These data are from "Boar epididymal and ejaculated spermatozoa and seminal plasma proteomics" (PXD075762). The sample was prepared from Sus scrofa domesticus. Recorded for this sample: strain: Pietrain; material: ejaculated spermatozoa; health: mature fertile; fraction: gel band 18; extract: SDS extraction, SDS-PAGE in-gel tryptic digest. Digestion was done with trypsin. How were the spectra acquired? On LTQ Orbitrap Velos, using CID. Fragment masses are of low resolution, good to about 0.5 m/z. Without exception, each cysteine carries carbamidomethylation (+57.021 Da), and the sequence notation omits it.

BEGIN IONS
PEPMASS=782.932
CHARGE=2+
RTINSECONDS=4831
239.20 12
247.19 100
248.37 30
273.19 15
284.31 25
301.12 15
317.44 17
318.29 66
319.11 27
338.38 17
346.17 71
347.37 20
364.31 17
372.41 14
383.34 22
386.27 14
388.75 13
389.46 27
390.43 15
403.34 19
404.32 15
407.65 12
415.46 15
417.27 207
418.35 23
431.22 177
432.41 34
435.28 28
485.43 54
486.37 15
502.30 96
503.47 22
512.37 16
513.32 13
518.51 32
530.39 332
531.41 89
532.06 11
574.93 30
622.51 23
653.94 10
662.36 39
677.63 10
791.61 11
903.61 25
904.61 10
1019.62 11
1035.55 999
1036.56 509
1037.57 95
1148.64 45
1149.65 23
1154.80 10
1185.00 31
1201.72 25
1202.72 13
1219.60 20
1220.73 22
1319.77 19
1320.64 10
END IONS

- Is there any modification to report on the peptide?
  Nope.

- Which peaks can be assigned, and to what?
  435.28: y4, 662.36: y6 +NL, 1035.55: y9 +PYL, 518.51: y9^2+, 1148.64: y10 +I, 574.93: y10^2+, 1219.60: y11 +A, 247.19: b2 +VF, 417.27: b4 +VA, 530.39: b5 +I, 903.61: b8 +PYL, 1201.72: b11 +NLA, 318.29: a3, 502.30: a5, 418.35: b4 13C, 531.41: b5 13C, 904.61: b8 13C, 1036.56: y9 13C, 1149.65: y10 13C

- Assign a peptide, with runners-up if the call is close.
  VFVAIPYLNLACGK
Conf.: 99%
Close rivals: none close

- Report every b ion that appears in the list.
  b2, b4, b5, b8 and b11.

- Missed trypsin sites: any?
  No missed cleavages.